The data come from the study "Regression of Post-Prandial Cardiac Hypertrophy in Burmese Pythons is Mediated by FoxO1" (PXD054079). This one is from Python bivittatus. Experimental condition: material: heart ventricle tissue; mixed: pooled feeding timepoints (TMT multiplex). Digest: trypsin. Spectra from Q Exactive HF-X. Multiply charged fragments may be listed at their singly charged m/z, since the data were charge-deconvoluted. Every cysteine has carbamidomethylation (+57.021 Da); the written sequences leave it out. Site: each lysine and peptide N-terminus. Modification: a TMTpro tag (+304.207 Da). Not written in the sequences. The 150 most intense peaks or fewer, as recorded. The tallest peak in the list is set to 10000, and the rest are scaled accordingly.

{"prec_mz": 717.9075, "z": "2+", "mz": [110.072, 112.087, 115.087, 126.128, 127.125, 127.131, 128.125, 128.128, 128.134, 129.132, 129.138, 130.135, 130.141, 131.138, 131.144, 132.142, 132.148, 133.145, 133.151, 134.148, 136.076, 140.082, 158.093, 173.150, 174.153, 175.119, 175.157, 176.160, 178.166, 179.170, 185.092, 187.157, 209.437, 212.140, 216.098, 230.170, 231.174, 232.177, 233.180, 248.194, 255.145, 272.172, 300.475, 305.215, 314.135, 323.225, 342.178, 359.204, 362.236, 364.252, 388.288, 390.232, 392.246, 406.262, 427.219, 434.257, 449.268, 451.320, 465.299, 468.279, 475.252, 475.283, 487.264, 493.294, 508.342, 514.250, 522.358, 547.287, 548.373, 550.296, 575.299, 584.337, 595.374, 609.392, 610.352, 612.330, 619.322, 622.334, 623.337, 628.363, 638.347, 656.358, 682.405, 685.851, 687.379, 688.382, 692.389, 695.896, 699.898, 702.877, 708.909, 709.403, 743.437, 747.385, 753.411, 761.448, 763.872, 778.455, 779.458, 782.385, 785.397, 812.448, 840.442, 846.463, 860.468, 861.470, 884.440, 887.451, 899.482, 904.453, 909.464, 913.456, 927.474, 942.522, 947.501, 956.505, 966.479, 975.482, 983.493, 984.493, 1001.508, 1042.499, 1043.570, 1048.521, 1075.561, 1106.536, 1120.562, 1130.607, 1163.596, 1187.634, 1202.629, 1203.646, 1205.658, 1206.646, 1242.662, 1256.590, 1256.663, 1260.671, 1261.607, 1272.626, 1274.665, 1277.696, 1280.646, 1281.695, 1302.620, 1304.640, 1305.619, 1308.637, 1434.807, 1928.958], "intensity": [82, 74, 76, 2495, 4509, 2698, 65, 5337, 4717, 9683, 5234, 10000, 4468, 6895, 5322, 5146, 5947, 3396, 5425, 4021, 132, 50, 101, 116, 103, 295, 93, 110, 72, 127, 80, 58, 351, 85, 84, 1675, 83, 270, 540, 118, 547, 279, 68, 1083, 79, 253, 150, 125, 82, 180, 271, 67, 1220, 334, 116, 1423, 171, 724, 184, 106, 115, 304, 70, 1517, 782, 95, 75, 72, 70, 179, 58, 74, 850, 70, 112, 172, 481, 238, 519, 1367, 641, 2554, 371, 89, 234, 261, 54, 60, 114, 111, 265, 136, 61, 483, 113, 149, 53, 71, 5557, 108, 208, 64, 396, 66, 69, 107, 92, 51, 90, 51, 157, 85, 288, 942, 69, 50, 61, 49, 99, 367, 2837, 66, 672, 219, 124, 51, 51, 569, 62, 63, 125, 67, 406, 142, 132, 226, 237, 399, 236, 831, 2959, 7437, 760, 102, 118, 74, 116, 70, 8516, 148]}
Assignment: STYPSSGK
Probability correct: 0.99
Alternatives: -
Precursor mass error: -0.5 ppm; Explained intensity: 78%; Bonds covered: 7 of 7; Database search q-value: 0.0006; Taxon: Python bivittatus; Precursor neutral mass: 1433.800 Da; Residues whose order the peaks leave open: none
Annotated peaks: 130.14: reporter; 129.13: reporter; 1434.81: precursor; 131.14: reporter; 132.15: reporter; 779.46: y5; 133.15: reporter; 128.13: reporter; 131.14: reporter; 129.14: reporter; 132.14: reporter; 128.13: reporter; 127.13: reporter; 130.14: reporter; 134.15: reporter; 133.15: reporter; 127.13: reporter; 656.36: b3; 126.13: reporter; 493.29: b2; 628.36: a3; 392.25: b1; 305.22: tag ion; 942.52: y6; 595.37: y3; 508.34: y2; 451.32: y1; 1043.57: y7; 638.35: b3-H2O; 840.44: b5; 682.41: y4; 984.49: b7; 475.28: b2-H2O; 927.47: b6; 708.91: precursor-H2O^2; 465.30: a2; 364.25: a1; 909.46: b6-H2O; 761.45: y5-H2O; 709.40: precursor-H2O^2 M+1; 136.08: Y immonium; 753.41: b4; 899.48: a6; 390.23: y5^2; 128.13: reporter; 812.45: a5; 966.48: b7-H2O; 956.51: a7